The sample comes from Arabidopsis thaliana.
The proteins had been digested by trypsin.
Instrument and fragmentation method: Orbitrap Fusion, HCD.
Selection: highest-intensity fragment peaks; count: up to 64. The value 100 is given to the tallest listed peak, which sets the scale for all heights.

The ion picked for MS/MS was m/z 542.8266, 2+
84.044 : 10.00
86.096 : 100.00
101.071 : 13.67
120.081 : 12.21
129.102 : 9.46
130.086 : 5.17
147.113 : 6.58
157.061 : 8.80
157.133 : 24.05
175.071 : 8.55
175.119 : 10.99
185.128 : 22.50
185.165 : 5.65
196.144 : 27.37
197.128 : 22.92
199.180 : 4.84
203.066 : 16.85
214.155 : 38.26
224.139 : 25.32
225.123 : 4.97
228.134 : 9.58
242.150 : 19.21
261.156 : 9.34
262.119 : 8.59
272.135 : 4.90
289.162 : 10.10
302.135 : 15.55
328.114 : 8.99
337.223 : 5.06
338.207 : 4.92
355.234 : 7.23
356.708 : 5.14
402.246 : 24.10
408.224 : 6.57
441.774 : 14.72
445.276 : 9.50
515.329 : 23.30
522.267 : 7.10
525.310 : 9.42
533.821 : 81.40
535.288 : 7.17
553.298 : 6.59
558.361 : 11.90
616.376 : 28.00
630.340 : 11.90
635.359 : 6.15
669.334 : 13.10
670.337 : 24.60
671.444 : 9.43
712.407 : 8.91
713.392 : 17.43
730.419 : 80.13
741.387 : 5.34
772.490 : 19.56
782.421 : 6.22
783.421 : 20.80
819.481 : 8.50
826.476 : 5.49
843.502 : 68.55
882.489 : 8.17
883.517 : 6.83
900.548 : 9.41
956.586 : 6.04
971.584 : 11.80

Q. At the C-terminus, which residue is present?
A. That is arginine (R).

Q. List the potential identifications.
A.
1. QLINTLLNR (secure, 99%)

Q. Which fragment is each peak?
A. 175.119 -> y1; 289.162 -> y2; 402.246 -> y3; 515.329 -> y4; 616.376 -> y5; 730.419 -> y6; 843.502 -> y7; 956.586 -> y8; 242.150 -> b2; 355.234 -> b3; 272.135 -> y2-NH3; 712.407 -> y6-H2O; 713.392 -> y6-NH3; 356.708 -> y6-H2O++; 826.476 -> y7-NH3; 224.139 -> b2-H2O; 225.123 -> b2-NH3; 337.223 -> b3-H2O; 338.207 -> b3-NH3; 553.298 -> b5-NH3; 101.071 -> a1; 214.155 -> a2; 533.821 -> prec-H2O++; 228.134 -> int. IN; 84.044 -> immonium Q-NH3; 86.096 -> immonium L/I

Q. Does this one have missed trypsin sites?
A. No missed cleavages.

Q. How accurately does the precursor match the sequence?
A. Error in ppm: -1.3 (calculated m/z 542.8273).

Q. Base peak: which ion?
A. Identity of m/z 86.096: immonium L/I - the immonium ion of leucine or isoleucine.